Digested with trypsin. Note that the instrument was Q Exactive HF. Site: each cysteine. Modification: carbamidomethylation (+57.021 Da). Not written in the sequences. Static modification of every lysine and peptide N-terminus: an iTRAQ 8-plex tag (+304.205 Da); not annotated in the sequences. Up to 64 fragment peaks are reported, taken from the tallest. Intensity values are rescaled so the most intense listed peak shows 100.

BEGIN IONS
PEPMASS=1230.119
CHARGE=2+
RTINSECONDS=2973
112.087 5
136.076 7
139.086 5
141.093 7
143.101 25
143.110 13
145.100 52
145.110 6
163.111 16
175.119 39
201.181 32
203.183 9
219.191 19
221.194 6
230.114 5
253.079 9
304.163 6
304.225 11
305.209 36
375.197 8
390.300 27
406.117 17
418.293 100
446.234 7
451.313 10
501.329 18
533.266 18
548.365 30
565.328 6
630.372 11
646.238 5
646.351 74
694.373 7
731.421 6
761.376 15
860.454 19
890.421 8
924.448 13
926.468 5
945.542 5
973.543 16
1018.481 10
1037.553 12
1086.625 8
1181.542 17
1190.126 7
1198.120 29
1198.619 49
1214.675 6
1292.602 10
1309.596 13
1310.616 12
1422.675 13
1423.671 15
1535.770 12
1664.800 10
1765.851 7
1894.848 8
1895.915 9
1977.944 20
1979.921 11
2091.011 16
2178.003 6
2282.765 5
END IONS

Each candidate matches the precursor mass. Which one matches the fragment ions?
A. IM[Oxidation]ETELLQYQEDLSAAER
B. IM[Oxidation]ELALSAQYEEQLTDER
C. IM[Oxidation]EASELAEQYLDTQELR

The answer is A.

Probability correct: 99%
Peak identities: imm(R-17) = 112.087 | imm(Y) = 136.076 | y(1) = 175.119 | SAA internal = 230.114 | y(2) = 304.163 | y(3) = 375.197 | a(1) = 390.300 | b(1) = 418.293 | y(4) = 446.234 | b(2)-64 = 501.329 | y(5) = 533.266 | b(2) = 565.328 | b(3)-64 = 630.372 | y(6) = 646.351 | b(3) = 694.373 | b(4)-64 = 731.421 | y(7) = 761.376 | y(8) = 890.421 | b(5) = 924.448 | b(6)-64 = 973.543 | y(9) = 1018.481 | b(6) = 1037.553 | b(7)-64 = 1086.625 | y(10) = 1181.542 | precursor-64^2 = 1198.120 | precursor-64^2 13C = 1198.619 | y(11) = 1309.596 | y(12) = 1422.675 | y(12) 13C = 1423.671 | y(13) = 1535.770 | y(14) = 1664.800 | y(15) = 1765.851 | y(17)-64 = 1977.944